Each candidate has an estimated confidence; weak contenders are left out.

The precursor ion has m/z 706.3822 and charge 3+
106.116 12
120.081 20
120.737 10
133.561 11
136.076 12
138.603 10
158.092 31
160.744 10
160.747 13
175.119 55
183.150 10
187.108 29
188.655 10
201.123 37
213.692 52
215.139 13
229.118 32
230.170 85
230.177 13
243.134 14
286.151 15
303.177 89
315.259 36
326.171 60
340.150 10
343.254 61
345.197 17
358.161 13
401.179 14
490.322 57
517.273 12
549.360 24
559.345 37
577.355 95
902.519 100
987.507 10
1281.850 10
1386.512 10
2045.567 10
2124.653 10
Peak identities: {"120.081": "imm F", "158.092": "y1-NH3", "175.119": "y1", "201.123": "LD-CO internal", "215.139": "EI-CO internal", "229.118": "LD internal", "230.170": "cleaved tag", "243.134": "EI internal", "286.151": "y3-NH3", "303.177": "y3", "315.259": "a1", "326.171": "PLD internal", "340.150": "EID-H2O internal", "343.254": "b1", "358.161": "EID internal", "401.179": "y4-NH3", "490.322": "b2", "517.273": "y5", "549.360": "a3", "559.345": "b3-H2O", "577.355": "b3", "902.519": "b6", "987.507": "y9"}
Peptide: [TMT6plex]-IFSPLDVEIDLEVDGAR (prob. 0.99)
PTMs: a TMT 6/10/11-plex tag on the N-terminus; Molecular formula: C92[13C]4H154N21[15N]O31; Monoisotopic mass: 2116.1255 Da; Mass error: -0.3 ppm; Matched intensity: 79%; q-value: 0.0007; Protein match: Nuclear RNA export factor 2 (nxf2, Q9VV73); Location: 291-307; Protein's organism: Drosophila melanogaster; Measured neutral mass: 2116.125 Da; Residues the ladder does not order: P4-D6, V7-E8, I9-E12, V13-D14, G15-A16

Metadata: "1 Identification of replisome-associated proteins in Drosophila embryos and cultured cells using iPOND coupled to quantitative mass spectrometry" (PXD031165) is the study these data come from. The sample was taken from Drosophila melanogaster. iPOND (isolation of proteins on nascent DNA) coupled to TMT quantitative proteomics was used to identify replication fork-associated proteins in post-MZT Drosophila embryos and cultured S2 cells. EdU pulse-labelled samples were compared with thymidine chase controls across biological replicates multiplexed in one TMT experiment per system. Sample details: material: whole embryos; time: 3-5 h after egg laying (post-MZT); extract: iPOND streptavidin pull-down of EdU-labelled nascent chromatin; multiplexed conditions: EdU pulse and thymidine chase replicates. Proteins were proteolysed with trypsin. The technique used to fragment the peptides was HCD.